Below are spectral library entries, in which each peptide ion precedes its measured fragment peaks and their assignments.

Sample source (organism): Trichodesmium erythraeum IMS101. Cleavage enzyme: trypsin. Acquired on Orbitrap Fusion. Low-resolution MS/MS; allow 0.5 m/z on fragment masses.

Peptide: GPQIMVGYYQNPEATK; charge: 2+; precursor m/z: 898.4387
283.05	300	b3
311.12	106	?
319.07	140	y3
321.08	103	?
368.15	146	a4
396.14	97	b4
407.64	98	?
414.19	102	?
440.03	241	?
467.16	117	?
482.12	128	?
499.18	134	a5
524.22	98	?
527.08	118	?
545.23	999	y5
546.02	94	?
552.37	180	?
574.31	149	?
607.16	108	?
608.80	103	?
643.56	114	?
658.33	108	?
659.33	149	y6
671.51	121	?
703.16	146	?
710.78	136	?
726.07	115	?
728.94	318	?
731.34	134	?
739.41	105	?
742.94	144	?
744.53	114	?
746.79	97	?
748.45	267	?
749.46	109	?
752.26	111	?
753.59	143	?
773.64	120	?
777.19	97	?
784.39	706	?
789.25	132	?
790.62	227	?
797.02	579	?
811.30	262	?
835.24	102	?
838.26	117	?
890.21	112	?
925.83	122	?
930.66	124	?
932.97	149	?
933.70	163	?
942.21	97	?
963.33	119	?
965.24	191	?
966.68	97	?
1007.38	99	?
1016.79	110	?
1063.27	108	?
1113.38	95	y9
1170.42	196	y10
1171.45	210	?
1269.41	262	y11
1270.63	102	?
1400.56	166	y12
Chance of being right: 0.98

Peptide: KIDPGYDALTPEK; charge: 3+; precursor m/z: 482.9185
129.12	432	y1-H2O
130.17	560	?
136.10	862	immonium Y
137.12	124	?
147.11	516	y1
159.04	139	?
166.04	177	?
178.13	120	?
187.06	154	y3++
199.09	238	?
223.15	137	?
227.14	260	?
234.11	214	?
251.12	364	?
258.10	187	y2-H2O
276.13	140	y2
317.22	281	?
318.14	134	?
357.22	401	b3
373.17	999	y3
374.14	302	y3 M+1
433.20	384	?
434.11	135	?
438.17	135	?
445.50	250	?
445.84	245	?
452.16	165	?
456.18	135	y4-H2O
474.20	499	y4
475.23	192	y4 M+1
509.68	190	?
510.21	157	?
511.26	439	b5
512.22	224	?
534.72	125	?
538.21	422	b10++
538.68	243	?
548.10	123	?
569.24	142	?
585.67	121	?
587.26	209	y5
594.21	272	?
594.69	195	?
598.22	110	?
599.23	361	?
599.73	263	?
600.24	108	?
658.31	189	y6
659.35	108	?
669.24	110	?
674.25	116	b6
752.34	135	?
773.33	176	y7
774.31	126	?
789.31	278	b7
790.30	223	?
809.36	161	?
860.31	145	b8
881.34	318	?
882.34	164	?
938.39	230	?
1023.48	129	?
1075.42	112	?
1076.44	107	?
Chance of being right: 0.99

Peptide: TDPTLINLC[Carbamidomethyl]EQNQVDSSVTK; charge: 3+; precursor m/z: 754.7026
147.04	298	y1
171.06	342	?
199.11	687	?
200.05	361	?
228.13	394	?
248.03	396	y2
274.05	375	?
294.07	356	?
312.08	539	?
330.06	301	?
397.06	388	?
398.07	270	?
418.08	382	?
425.20	658	?
434.21	260	y4
500.18	246	a5
510.21	515	b5-H2O
521.27	580	y5
522.23	310	?
528.22	576	b5
539.24	430	?
544.31	238	y10-H2O++
554.31	267	?
558.18	252	?
559.12	269	?
564.73	230	?
574.69	313	?
577.36	261	?
589.75	225	?
598.10	247	?
618.28	230	y6-H2O or y11++
623.77	260	?
626.13	257	?
628.61	308	?
636.20	999	y6
637.17	349	y6 M+1
641.29	521	b6
642.32	503	?
645.44	596	?
646.24	293	?
658.47	392	?
679.58	432	?
683.19	269	?
685.09	415	?
688.34	241	?
695.12	289	?
699.29	243	?
721.08	811	?
730.20	349	?
735.25	953	y7
737.27	299	b7-H2O
742.80	464	?
764.29	413	b13++
823.42	444	?
838.19	249	?
843.36	271	?
850.85	366	?
977.43	666	y9
978.39	359	y9 M+1
1064.40	271	?
1089.45	266	?
1102.44	224	?
1234.54	607	y11
1235.37	354	y11 M+1
Chance of being right: 0.99

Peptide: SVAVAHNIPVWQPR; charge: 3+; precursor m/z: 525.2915
143.06	130	?
157.10	107	?
159.03	899	immonium W
160.05	96	?
169.06	110	b2-H2O
175.13	244	y1
187.04	236	b2
199.09	129	?
223.14	245	?
227.07	345	?
251.11	359	?
252.02	194	?
255.07	96	y2-NH3
269.12	123	?
323.10	116	?
346.15	207	?
347.12	101	?
351.14	132	?
364.16	307	?
365.14	181	?
387.17	156	?
387.66	109	b8-H2O++
436.66	122	?
477.24	748	?
478.19	282	?
488.25	468	?
489.23	191	?
493.18	243	?
508.17	193	?
549.70	235	?
550.21	353	?
550.74	181	?
578.33	123	?
586.23	455	y4
587.21	216	y4 M+1
603.21	655	?
604.26	344	?
606.25	162	?
679.17	162	?
685.29	176	y5
686.24	121	?
694.30	104	y12++
703.33	582	?
704.36	363	?
716.31	161	?
719.27	212	?
720.25	128	?
756.33	108	?
773.33	999	?
774.29	642	?
775.43	199	?
782.33	943	y6
783.35	435	y6 M+1
784.38	263	?
792.25	139	?
820.31	143	?
859.40	118	?
872.42	248	?
873.40	152	?
895.43	134	y7
1009.47	291	y8
1010.47	180	y8 M+1
1098.47	149	?
1099.51	142	?
Chance of being right: 0.98

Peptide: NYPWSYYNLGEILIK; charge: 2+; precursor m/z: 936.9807
125.31	194	?
130.21	155	?
136.02	452	immonium Y
145.92	141	?
147.09	206	y1
201.07	127	?
233.03	319	?
250.03	862	a2
251.07	133	?
256.05	642	?
257.07	224	?
260.16	294	y2
261.03	140	?
278.09	251	b2
284.06	999	?
328.11	142	?
342.13	143	?
353.11	230	?
371.08	367	?
373.22	259	y3
375.03	319	b3
413.15	232	?
414.14	197	?
486.26	415	y4
506.03	143	?
516.08	313	?
517.14	151	?
526.14	231	?
527.17	250	?
623.21	221	?
640.29	188	?
669.19	147	?
672.32	426	y6
673.29	261	?
680.16	147	?
690.09	182	?
747.19	139	?
785.41	428	y7
786.35	143	y7 M+1
794.19	159	b6-NH3
803.29	191	?
810.22	324	?
811.23	191	b6
813.40	128	?
827.17	137	?
896.34	158	?
899.41	430	y8
900.42	144	y8 M+1
922.23	234	?
924.25	272	?
925.29	142	?
1062.47	384	y9
1063.35	245	y9 M+1
1110.35	193	?
1201.50	135	b9
1223.48	208	?
1225.46	360	y10
1226.44	247	y10 M+1
1312.58	606	y11
1313.57	380	y11 M+1
1498.62	158	y12
1499.67	126	y12 M+1
1595.77	192	y13
1596.67	180	?
Chance of being right: 0.99